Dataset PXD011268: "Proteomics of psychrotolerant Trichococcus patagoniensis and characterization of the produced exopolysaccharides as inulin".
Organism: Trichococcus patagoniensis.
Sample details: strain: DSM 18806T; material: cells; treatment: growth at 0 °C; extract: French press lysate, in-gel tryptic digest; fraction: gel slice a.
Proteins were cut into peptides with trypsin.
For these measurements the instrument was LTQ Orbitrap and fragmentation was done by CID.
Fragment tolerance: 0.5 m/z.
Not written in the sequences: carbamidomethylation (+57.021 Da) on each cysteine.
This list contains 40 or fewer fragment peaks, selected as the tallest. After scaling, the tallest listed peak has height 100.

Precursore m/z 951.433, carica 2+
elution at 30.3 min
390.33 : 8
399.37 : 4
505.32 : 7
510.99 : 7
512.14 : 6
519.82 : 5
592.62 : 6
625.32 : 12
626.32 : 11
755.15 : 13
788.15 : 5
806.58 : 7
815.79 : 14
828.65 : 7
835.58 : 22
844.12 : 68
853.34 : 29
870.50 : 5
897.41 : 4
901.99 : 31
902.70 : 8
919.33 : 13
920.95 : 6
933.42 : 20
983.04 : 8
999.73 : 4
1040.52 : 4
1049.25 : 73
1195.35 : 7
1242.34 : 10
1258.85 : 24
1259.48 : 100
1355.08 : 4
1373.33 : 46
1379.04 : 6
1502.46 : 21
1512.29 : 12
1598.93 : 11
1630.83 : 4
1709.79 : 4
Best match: TLGQENPIFM[+15.9949]M[+31.9898]SDSGAR
Match confidence: 90%
Other contenders: -
Formula: C77H124N22O30S2; Calculated mass: 1900.8295 Da; Intensity explained: 67%; Cleavages seen: 10 of 16; From protein: DNA-directed RNA polymerase subunit beta' (rpoC, A0A2T5IJC0); Position in protein: 719-735
Fragment matches:
505.32 → y5
755.15 → y7
901.99 → y8
1049.25 → y9
1259.48 → y11
1373.33 → y12
1502.46 → y13
815.79 → y14++
844.12 → y15++
853.34 → b8
1512.29 → b13
1242.34 → y11-NH3
510.99 → b5-H2O
625.32 → b6-H2O